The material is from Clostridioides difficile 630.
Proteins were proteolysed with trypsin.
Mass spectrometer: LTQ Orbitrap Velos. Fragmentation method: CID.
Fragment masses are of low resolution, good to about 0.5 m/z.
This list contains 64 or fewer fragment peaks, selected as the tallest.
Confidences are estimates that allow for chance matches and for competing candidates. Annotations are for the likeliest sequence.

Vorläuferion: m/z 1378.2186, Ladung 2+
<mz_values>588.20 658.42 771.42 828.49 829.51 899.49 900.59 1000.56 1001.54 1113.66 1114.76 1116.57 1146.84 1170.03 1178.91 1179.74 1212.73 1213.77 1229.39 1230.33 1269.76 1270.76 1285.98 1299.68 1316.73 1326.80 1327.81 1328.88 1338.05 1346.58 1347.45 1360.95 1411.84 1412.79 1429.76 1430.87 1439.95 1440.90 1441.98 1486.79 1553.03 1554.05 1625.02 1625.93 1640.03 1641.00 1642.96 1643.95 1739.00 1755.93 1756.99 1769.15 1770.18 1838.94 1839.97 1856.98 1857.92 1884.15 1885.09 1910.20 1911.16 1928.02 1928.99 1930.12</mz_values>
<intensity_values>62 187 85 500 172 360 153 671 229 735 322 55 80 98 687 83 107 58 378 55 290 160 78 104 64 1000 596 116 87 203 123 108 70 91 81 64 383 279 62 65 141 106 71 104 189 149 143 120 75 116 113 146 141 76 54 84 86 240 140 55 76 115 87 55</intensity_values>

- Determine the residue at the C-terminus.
  Arginine [R].

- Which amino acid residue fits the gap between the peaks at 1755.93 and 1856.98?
  Between the peaks lies a gap of 101.05, matching threonine (T), for which the residue mass is 101.05.

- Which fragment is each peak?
  1326.80 [y14]; 1113.66 [y11]; 1178.91 [y23 2+]; 1000.56 [y10]; 1327.81 [y14 13C]; 828.49 [y8]; 1439.95 [y15]; 1229.39 [y24 2+]; 899.49 [y9]; 1114.76 [y11 13C]; 1269.76 [y13]; 1440.90 [y15 13C]; 1884.15 [y19]; 1001.54 [y10 13C]; 1640.03 [y17]; 658.42 [y6]; 829.51 [y8 13C]; 1270.76 [y13 13C]; 900.59 [y9 13C]; 1641.00 [y17 13C]; 1769.15 [y18]; 1642.96 [b16]; 1553.03 [y16]; 1770.18 [y18 13C]; 1885.09 [y19 13C]; 1643.95 [b16 13C]; 1755.93 [b17]; 1928.02 [b19]; 1756.99 [b17 13C]; 1212.73 [y12]; 1554.05 [y16 13C]; 1299.68 [b12-NH3]; 1412.79 [b13-NH3]; 1928.99 [b19 13C]; 1857.92 [b18 13C]; 771.42 [y7]; 1856.98 [b18]; 1429.76 [b13]; 1285.98 [y25 2+]; 1838.94 [b18-H2O]; 1739.00 [b17-NH3]; 1625.02 [b16-H2O]; 1411.84 [b13-H2O]; 1486.79 [b14]; 1316.73 [b12]; 1430.87 [b13 13C]; 1213.77 [y12 13C]; 1910.20 [b19-H2O]; 1116.57 [b10]

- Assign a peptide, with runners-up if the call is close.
  1) ANITPDM(+15.99)IDESLLGGVLTAGLGQNIAR - firm, 99%

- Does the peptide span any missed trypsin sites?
  None present.

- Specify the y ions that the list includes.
  y6, y7, y8, y9, y10, y11, y12, y13, y14, y15, y16, y17, y18, y19, y23, y24 and y25.

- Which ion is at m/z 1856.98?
  Identity of m/z 1856.98: b18 - the first 18 residues (ANITPDMIDESLLGGVLT), charge 1+.